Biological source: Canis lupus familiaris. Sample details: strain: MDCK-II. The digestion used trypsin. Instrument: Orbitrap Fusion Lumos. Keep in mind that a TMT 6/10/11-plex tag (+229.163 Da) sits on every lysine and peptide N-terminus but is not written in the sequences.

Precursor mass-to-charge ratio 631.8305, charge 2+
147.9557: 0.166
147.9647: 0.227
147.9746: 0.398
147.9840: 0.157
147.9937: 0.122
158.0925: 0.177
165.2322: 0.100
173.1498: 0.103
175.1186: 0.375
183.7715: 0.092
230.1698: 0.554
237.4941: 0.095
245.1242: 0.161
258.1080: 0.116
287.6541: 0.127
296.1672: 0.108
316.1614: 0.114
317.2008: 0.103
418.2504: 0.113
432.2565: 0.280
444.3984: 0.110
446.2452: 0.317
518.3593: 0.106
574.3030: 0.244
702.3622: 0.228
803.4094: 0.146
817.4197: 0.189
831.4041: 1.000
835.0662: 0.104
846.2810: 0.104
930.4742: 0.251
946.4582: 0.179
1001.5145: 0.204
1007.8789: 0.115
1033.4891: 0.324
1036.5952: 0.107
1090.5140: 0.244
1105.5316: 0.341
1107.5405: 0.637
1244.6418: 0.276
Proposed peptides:
* SEQQEVASR (99%)
Formula: C48[13C]4H88N15[15N]O20; Calculated monoisotopic mass: 1261.6465 Da; Cleavages seen: 8 of 8; Residues the ladder does not order: none
Identified fragments: 158.0925 (y1-NH3+), 175.1186 (y1+), 230.1698 (tag ion), 245.1242 (y2-NH3+), 258.1080 (internal EQ), 316.1614 (y3-NH3+), 317.2008 (b1+), 418.2504 (a2+), 432.2565 (y4+), 446.2452 (b2+), 574.3030 (b3+), 702.3622 (b4+), 803.4094 (a5+), 817.4197 (y7+), 831.4041 (b5+), 930.4742 (b6+), 946.4582 (y8+), 1001.5145 (b7+)